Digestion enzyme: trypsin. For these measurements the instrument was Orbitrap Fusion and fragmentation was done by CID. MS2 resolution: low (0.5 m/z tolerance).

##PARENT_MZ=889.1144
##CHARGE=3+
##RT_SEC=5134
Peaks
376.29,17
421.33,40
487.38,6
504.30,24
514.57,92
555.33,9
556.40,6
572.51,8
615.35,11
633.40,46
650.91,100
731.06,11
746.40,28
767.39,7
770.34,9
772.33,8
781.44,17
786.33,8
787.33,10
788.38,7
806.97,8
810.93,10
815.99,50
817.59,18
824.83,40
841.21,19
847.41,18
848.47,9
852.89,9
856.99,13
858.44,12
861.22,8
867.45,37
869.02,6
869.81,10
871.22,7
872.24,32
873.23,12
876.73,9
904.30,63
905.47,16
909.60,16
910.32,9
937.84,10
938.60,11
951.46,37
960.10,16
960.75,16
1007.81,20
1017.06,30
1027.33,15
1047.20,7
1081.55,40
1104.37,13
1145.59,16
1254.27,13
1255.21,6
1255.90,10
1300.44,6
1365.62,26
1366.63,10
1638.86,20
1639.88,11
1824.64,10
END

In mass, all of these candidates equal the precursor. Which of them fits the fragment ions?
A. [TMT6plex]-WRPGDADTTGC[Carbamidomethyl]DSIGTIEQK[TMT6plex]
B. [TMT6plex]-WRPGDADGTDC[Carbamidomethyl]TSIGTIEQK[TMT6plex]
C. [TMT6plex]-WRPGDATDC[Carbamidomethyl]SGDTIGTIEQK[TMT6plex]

Candidate B: [TMT6plex]-WRPGDADGTDC[Carbamidomethyl]TSIGTIEQK[TMT6plex]. How many b and y ions does each candidate match? 23 for A, 26 for B and 17 for C.

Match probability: 99%
Assigned peaks: 376.29 [y1 +K[TMT6plex]] | 504.30 [y2 +Q] | 633.40 [y3 +E] | 746.40 [y4 +I] | 847.41 [y5 +T] | 904.30 [y6 +G] | 1104.37 [y8 +SI] | 1365.62 [y10 +C[Carbamidomethyl]T] | 1638.86 [y13 +GTD] | 1824.64 [y15 +AD] | 1047.20 [y18 2+ +PGD] | 572.51 [b2 +[TMT6plex]-WR] | 841.21 [b5 +PGD] | 421.33 [b5 2+] | 1027.33 [b7 +AD] | 514.57 [b7 2+] | 1300.44 [b10 +GTD] | 650.91 [b10 2+] | 731.06 [b11 2+ +C[Carbamidomethyl]] | 781.44 [b12 2+ +T] | 824.83 [b13 2+ +S] | 910.32 [b15 2+ +IG] | 960.75 [b16 2+ +T] | 1017.06 [b17 2+ +I] | 1081.55 [b18 2+ +E] | 1145.59 [b19 2+ +Q] | 487.38 [y2-NH3] | 615.35 [y3-H2O] | 810.93 [y13-H2O 2+] | 555.33 [b2-NH3] | 772.33 [b12-H2O 2+] | 815.99 [b13-H2O 2+] | 872.24 [b14-H2O 2+] | 951.46 [b16-H2O 2+] | 848.47 [y5 iso1] | 905.47 [y6 iso1] | 1366.63 [y10 iso1] | 1639.88 [y13 iso1]